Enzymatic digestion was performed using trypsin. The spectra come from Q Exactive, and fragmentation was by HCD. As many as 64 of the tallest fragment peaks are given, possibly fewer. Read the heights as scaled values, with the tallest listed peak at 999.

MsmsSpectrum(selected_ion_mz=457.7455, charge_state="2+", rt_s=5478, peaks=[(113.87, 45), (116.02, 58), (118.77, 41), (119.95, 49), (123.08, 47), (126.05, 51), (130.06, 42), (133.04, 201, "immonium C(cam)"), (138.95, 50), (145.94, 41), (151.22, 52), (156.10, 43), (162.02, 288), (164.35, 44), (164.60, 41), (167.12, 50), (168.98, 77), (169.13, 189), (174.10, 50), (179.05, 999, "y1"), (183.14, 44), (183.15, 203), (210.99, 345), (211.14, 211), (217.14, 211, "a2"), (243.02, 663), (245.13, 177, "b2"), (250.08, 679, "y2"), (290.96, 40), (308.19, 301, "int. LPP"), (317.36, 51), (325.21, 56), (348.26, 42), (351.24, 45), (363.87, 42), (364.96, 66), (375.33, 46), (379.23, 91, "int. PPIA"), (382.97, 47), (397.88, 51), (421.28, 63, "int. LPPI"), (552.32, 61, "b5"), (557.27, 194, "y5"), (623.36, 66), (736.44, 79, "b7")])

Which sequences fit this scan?
IMLPPIAC(+57.02)
How sure: 98%

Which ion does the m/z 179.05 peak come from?
The peak at m/z 179.05 belongs to y1, i.e. the last residue (C), charge 1+.

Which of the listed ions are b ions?
b2, b5 and b7.

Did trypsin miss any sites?
Zero missed sites.

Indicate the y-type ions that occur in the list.
y1, y2 and y5.